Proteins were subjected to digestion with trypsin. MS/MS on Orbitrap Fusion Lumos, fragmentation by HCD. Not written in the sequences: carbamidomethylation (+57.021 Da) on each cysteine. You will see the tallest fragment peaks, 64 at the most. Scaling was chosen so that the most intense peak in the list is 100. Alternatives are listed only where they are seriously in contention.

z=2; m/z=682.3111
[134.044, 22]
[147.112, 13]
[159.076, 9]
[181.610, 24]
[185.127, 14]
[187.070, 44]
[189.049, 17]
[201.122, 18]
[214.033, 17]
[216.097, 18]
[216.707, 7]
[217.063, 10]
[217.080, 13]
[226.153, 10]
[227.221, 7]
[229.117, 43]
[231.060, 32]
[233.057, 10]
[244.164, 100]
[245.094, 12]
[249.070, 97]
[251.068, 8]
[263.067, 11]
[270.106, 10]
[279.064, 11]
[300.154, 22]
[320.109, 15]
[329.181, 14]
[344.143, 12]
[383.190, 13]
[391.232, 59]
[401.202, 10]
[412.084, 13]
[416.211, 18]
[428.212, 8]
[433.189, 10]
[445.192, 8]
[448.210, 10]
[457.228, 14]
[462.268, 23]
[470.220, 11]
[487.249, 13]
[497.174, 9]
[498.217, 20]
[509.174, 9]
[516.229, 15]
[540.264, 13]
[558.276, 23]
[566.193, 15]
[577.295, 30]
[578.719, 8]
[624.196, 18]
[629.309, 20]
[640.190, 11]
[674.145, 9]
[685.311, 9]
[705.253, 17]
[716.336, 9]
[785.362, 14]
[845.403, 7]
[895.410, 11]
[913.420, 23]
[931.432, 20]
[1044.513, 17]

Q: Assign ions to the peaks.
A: {"y1 +D": 134.04, "y2 +D": 249.07, "y3 +A": 320.11, "y4 +L": 433.19, "b2 +LD": 229.12, "b4 +LD": 457.23, "b5 +T": 558.28, "b6 +A": 629.31, "b7 +S": 716.34, "b9 +SQ": 931.43, "b10 +L": 1044.51, "y2-H2O": 231.06, "b5-H2O": 540.26, "b8-H2O": 785.36, "b9-H2O": 913.42, "a2": 201.12, "LAD internal": 300.15, "SQL internal": 329.18, "DLD internal": 344.14, "LDTA internal": 401.20, "SSQL internal": 416.21, "QLAD internal": 428.21, "DLDT internal": 445.19}

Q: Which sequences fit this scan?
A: LDLDTASSQLADD
Confidence in the match: 99%

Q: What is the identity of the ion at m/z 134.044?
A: The peak at m/z 134.044 is assigned to y1, which represents the last residue (D), charge 1+.